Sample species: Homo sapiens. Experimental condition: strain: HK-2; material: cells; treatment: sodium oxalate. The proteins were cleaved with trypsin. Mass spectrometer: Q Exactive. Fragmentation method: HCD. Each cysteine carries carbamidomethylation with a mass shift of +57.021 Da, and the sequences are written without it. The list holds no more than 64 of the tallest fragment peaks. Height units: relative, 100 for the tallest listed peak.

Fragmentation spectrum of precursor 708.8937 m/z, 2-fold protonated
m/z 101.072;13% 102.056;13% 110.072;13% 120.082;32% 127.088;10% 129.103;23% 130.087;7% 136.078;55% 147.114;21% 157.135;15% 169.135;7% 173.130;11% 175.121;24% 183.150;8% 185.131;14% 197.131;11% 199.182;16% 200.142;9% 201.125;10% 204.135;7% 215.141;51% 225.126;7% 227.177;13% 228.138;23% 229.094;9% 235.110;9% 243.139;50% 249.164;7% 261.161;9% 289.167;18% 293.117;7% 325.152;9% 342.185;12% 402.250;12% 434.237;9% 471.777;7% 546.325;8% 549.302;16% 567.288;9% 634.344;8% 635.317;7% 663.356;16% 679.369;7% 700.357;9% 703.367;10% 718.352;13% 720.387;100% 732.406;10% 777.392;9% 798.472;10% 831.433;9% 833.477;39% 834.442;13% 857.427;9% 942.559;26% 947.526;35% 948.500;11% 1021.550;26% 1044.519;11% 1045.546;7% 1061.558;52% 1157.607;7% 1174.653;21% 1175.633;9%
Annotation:
175.121: y1 +R
289.167: y2 +N
402.250: y3 +I
663.356: y5 +NF
720.387: y6 +G
833.477: y7 +L
947.526: y8 +N
1061.558: y9 +N
1174.653: y10 +L
243.139: b2 +EL
703.367: y6-17
1044.519: y9-17
1157.607: y10-17
225.126: b2-18
567.288: b5-17
679.369: b6-18
102.056: a1
215.141: a2
700.357: p-17(2+)
199.182: internal LL-28
200.142: internal LN-28
227.177: internal LL
228.138: internal LN
229.094: internal NN
261.161: internal FI
120.082: immonium F
Matches:
  ELLNNLGNFINR, probability 99%
Mods: none | Monoisotopic mass: 1415.7521 Da | Matched intensity: 56% | Cleavages seen: 9 of 11 | Protein match: Methionine--tRNA ligase, cytoplasmic (MARS1, P56192) | Neutral mass: 1415.773 Da | Order not fixed by the main ion series: E1-L2, N8-F9